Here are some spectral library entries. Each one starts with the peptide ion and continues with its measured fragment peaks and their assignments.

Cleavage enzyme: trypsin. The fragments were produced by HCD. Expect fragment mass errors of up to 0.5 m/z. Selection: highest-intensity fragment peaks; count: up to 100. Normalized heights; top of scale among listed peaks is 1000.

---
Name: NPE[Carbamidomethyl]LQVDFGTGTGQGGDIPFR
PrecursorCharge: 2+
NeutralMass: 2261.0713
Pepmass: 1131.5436
mz: [159.09,175.01,184.16,189.01,193.93,195.15,212.02,217.11,235.10,242.09,254.01,255.94,262.06,271.95,284.09,305.99,323.18,324.08,339.11,341.12,353.11,362.98,364.05,380.11,381.08,382.01,397.15,398.11,399.03,402.08,407.06,419.19,420.25,428.22,437.15,468.09,476.19,477.10,494.14,502.28,511.19,525.24,530.10,532.23,533.21,555.11,560.13,565.24,589.35,605.03,622.06,622.38,639.34,642.12,646.20,670.05,704.20,731.30,761.45,771.18,860.27,872.32,878.49,946.42,947.48,972.37,1001.49,1053.31,1103.95,1104.56,1105.33,1105.64,1106.27,1161.36,1187.47,1205.47,1262.56,1263.53,1319.66,1401.46,1409.61,1410.66,1466.77,1467.57,1524.64,1525.35,1525.70,1526.28,1526.78,1581.55,1582.68,1623.69,1624.18,1624.63,1734.76,1751.82,1752.74,1830.00,1864.70,1865.69]
intensity: [499,86,111,91,96,135,414,136,94,86,92,156,92,94,351,97,102,136,97,200,102,132,214,264,680,156,288,751,217,292,170,773,115,101,200,122,295,102,158,83,219,160,89,977,132,104,92,111,188,87,167,162,204,99,84,103,209,124,249,121,157,116,117,280,144,82,83,90,82,545,178,132,85,85,81,334,1000,484,159,85,912,683,265,99,908,90,679,114,115,135,201,637,195,207,110,286,218,112,341,170]
label: [null,"y1",null,null,null,null,"b2",null,null,null,null,null,null,null,null,null,null,null,null,null,null,null,null,"b3-H2O","b3-NH3","b3-NH3 isotope",null,"b3","b3 isotope",null,null,"y3","y3 isotope",null,null,null,null,null,"b4-NH3",null,"b4",null,null,"y4","y4 isotope",null,null,null,null,null,null,null,"b5",null,null,null,"y6",null,"y7",null,null,null,null,"y9","y9 isotope","a8",null,null,null,"y11",null,null,null,null,"a11 or y12-H2O","y12","y13","y13 isotope",null,null,"y14","y14 isotope",null,null,"y15",null,null,null,null,null,null,"y16",null,null,"y17-NH3","y17","y17 isotope",null,"y18","y18 isotope"]
Probability: 90%

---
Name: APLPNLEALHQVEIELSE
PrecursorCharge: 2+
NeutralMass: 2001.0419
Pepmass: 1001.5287
mz: [147.06,158.99,169.00,175.04,183.08,186.06,195.10,197.07,199.10,200.14,201.11,211.03,212.06,213.14,215.06,217.06,218.10,227.12,233.05,235.05,243.06,255.17,266.13,270.10,275.95,282.05,284.21,312.12,316.05,322.31,325.10,326.25,330.20,339.86,342.09,357.06,361.09,383.32,387.01,388.17,395.07,415.07,452.73,498.20,525.14,534.14,537.15,539.11,556.22,561.10,564.19,566.18,566.74,579.22,583.17,585.16,592.82,593.27,606.67,607.28,619.64,623.19,628.27,638.18,642.30,687.18,698.31,700.25,706.83,707.27,712.23,775.46,806.33,812.24,827.76,845.32,903.37,905.49,906.40,908.49,920.46,926.46,947.50,948.40,952.38,975.44,977.44,1040.48,1049.46,1056.51,1063.49,1131.60,1139.17,1184.54,1244.69,1286.65,1373.44,1374.46,1486.84,1720.80]
intensity: [295,268,830,209,603,415,265,358,226,320,311,278,391,210,252,378,279,312,366,777,238,249,332,356,260,519,243,361,227,211,356,212,247,243,253,221,260,290,218,254,222,448,249,460,215,271,312,231,260,253,209,570,232,280,331,250,366,408,221,225,211,283,265,384,275,303,222,211,443,700,379,511,389,269,240,276,256,423,277,211,285,412,234,220,249,224,214,271,210,485,287,1000,227,305,325,214,311,501,260,263]
label: [null,null,"b2",null,null,null,null,null,null,null,null,null,null,null,null,null,null,null,null,"y2",null,null,null,null,null,"b3",null,null,null,null,null,null,null,null,null,null,"b4-H2O",null,null,null,null,null,null,null,null,null,null,null,null,null,null,null,null,null,null,null,"b11^2+",null,null,null,null,null,null,null,"b12^2+",null,null,null,"b13^2+",null,null,null,"b8","y14^2+",null,null,null,null,null,null,null,null,null,null,null,null,null,null,null,"b10",null,null,null,"b11",null,null,null,null,null,"y15"]
Probability: 99%

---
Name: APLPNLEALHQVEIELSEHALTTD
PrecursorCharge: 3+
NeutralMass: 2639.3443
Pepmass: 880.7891
mz: [147.13,169.06,183.12,201.11,209.12,212.07,246.15,296.04,310.17,322.18,325.07,328.94,342.11,396.49,409.05,413.26,422.99,437.08,441.13,508.83,523.11,525.18,550.11,554.14,578.15,589.19,589.71,591.08,592.76,601.61,610.16,614.65,618.23,621.21,623.70,637.21,638.31,642.24,649.25,654.30,677.08,679.68,682.19,682.60,692.27,692.73,693.78,694.51,707.17,707.97,731.44,736.20,756.32,762.29,764.26,775.31,781.38,782.35,790.25,793.83,796.97,801.73,806.54,839.34,858.34,906.29,919.45,920.38,920.84,933.79,937.48,955.94,956.45,957.04,977.32,995.54,998.33,1003.89,1004.93,1009.06,1012.41,1012.82,1016.41,1043.37,1046.39,1082.50,1093.42,1110.58,1115.45,1131.47,1171.55,1180.03,1202.52,1245.68,1254.65,1265.55,1358.65,1456.75,1457.86,1702.76]
intensity: [289,1000,569,251,379,292,253,380,292,370,583,258,256,286,323,282,503,277,328,326,365,506,305,274,387,304,328,337,267,266,255,373,274,303,399,414,286,640,395,256,310,275,350,269,304,260,279,377,501,313,265,275,250,407,277,664,390,305,299,635,314,446,492,411,396,331,535,417,397,257,262,768,572,376,480,517,409,395,387,340,939,333,269,278,299,423,250,322,284,300,287,404,284,465,291,345,366,308,444,542]
label: [null,"b2",null,null,null,null,null,null,null,null,null,null,null,null,null,null,null,"y8^2+",null,null,null,null,null,null,null,null,null,null,"b11^2+",null,null,null,null,null,null,null,null,"b12^2+",null,null,null,"y12^2+",null,null,null,null,null,null,"b13^2+",null,"b20^3+",null,null,null,null,null,null,null,null,null,null,null,"b8",null,null,null,"b9",null,null,null,null,null,null,null,null,null,null,null,null,null,null,null,null,null,null,null,null,null,"y10","y20^2+","y21-NH3^2+ or y21-H2O^2+","y21^2+",null,null,"b23^2+",null,null,"y13",null,null]
Probability: 99%

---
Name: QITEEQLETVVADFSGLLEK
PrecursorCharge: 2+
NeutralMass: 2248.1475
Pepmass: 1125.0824
mz: [170.09,187.11,195.09,201.01,212.05,213.01,225.02,231.04,240.05,245.19,258.15,259.12,265.03,276.10,284.17,307.07,308.09,312.07,326.05,330.06,342.05,353.12,358.02,358.99,360.06,360.50,374.96,377.02,379.06,400.99,406.04,407.41,410.24,438.05,455.13,455.48,460.06,469.99,478.06,482.23,498.19,502.10,559.28,571.02,580.19,584.25,588.35,597.13,600.92,601.57,607.35,608.08,626.16,660.27,712.36,726.77,751.79,754.16,757.30,758.42,780.09,789.37,790.15,794.40,805.04,825.41,829.33,842.55,908.34,928.69,932.39,967.55,974.42,977.57,979.41,979.73,1005.73,1045.54,1078.56,1089.04,1097.87,1102.25,1102.92,1104.43,1114.29,1158.28,1177.59,1179.66,1181.18,1202.59,1230.18,1234.29,1277.64,1278.67,1279.60,1407.65,1408.32,1410.62,1411.54,1472.68]
intensity: [239,219,219,263,235,217,296,248,191,205,358,219,199,251,262,185,214,243,315,247,182,285,184,356,310,246,185,202,209,223,436,240,285,421,549,218,195,221,216,273,285,237,195,219,277,597,217,348,239,264,265,190,191,191,368,190,182,214,217,238,230,343,264,190,260,609,265,210,471,204,252,193,233,227,407,185,184,196,1000,190,218,214,221,198,189,207,369,342,226,436,208,232,260,709,239,229,243,234,248,194]
label: [null,null,null,null,null,null,"b2-NH3",null,null,null,null,null,null,"y2",null,null,null,null,"b3-NH3",null,null,null,null,null,null,null,null,null,null,null,null,null,null,null,"b4-NH3",null,null,null,null,null,null,null,"y5",null,null,"b5-NH3",null,null,null,null,null,null,null,null,"b6-NH3",null,null,null,null,null,null,null,null,null,null,"y15^2+ or b7-NH3",null,null,"y8",null,null,null,null,null,"y9",null,null,null,"y10",null,null,null,null,null,null,null,"y11",null,null,null,null,null,null,"y12","y12 isotope","y13",null,null,null,null]
Probability: 99%